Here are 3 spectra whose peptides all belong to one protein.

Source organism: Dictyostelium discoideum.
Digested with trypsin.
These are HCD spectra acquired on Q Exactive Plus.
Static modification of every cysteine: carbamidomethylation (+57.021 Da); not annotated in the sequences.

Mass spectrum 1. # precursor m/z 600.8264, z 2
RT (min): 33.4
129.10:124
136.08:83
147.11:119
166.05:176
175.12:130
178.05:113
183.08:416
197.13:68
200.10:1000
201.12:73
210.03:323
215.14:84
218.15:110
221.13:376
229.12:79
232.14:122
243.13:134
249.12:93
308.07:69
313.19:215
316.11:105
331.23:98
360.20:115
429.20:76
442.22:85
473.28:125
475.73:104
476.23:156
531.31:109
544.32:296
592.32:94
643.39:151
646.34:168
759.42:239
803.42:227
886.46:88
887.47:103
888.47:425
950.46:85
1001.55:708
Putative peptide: AQLELDAELAK (prob. 99%)
Annotated peaks: 129.10 y1-H2O; 147.11 y1; 183.08 b2-NH3; 200.10 b2; 201.12 y2-NH3; 215.14 int LE-CO; 218.15 y2; 229.12 int LD; 243.13 int LE; 313.19 b3; 316.11 int DAE; 331.23 y3; 429.20 int ELDA; 531.31 y5; 592.32 p-NH3++; 646.34 y6; 759.42 y7; 888.47 y8; 1001.55 y9
Probably co-isolated: TFM[+15.9949]CVALQGR (2+), giving 175.12 y1; 232.14 y2; 249.12 b2; 360.20 y3; 473.28 y4; 544.32 y5; 643.39 y6; 803.42 y7; 950.46 y8

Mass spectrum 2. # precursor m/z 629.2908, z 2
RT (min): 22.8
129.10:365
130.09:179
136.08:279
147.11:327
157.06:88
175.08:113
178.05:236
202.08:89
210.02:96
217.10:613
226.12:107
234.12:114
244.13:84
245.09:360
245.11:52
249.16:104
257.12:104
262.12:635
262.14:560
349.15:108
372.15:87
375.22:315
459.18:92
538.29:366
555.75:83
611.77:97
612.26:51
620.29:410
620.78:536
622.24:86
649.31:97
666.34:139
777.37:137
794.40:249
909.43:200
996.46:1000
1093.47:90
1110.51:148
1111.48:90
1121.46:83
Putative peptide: FNSDQQYIDK (prob. 99%)
Annotated peaks: 129.10 y1-H2O; 130.09 y1-NH3; 136.08 imm. Y; 147.11 y1; 202.08 int NS; 234.12 a2; 244.13 y2-H2O; 245.09 b2-NH3; 245.11 y2-NH3; 257.12 int QQ; 262.12 b2; 262.14 y2; 349.15 b3; 372.15 int DQQ; 375.22 y3; 459.18 int SDQQ; 538.29 y4; 555.75 y9++; 620.29 p-H2O++; 620.78 p-NH3++; 649.31 y5-NH3; 666.34 y5; 777.37 y6-NH3; 794.40 y6; 909.43 y7; 996.46 b8; 1093.47 b9-H2O; 1110.51 y9; 1111.48 b9

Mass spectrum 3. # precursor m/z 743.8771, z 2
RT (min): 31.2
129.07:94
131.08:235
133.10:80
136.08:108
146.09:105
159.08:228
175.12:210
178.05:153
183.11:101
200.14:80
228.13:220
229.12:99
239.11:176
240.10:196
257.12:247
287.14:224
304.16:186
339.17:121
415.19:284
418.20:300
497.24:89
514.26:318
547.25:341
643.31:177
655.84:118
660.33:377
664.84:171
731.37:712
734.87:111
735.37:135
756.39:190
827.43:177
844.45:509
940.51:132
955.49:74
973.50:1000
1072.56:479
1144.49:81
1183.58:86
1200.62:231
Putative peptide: SAQQVEIALENER (prob. 99%)
Annotated peaks: 131.08 a2; 159.08 b2; 175.12 y1; 200.14 int QV-CO; 228.13 int QV; 229.12 int VE; 257.12 int QQ; 287.14 b3; 304.16 y2; 415.19 b4; 418.20 y3; 497.24 b5-NH3; 514.26 b5; 547.25 y4; 643.31 b6; 655.84 y11-H2O++; 660.33 y5; 664.84 y11++; 731.37 y6; 734.87 p-H2O++; 735.37 p-NH3++; 756.39 b7; 827.43 b8; 844.45 y7; 940.51 b9; 955.49 y8-H2O; 973.50 y8; 1072.56 y9; 1200.62 y10

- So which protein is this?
  cAMP-inducible prespore protein D7 (D7, P54682).

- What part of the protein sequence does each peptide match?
  FNSDQQYIDK (333-342), SAQQVEIALENER (577-589), AQLELDAELAK (782-792).

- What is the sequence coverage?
  That is 34 of 850 residues, so 4%.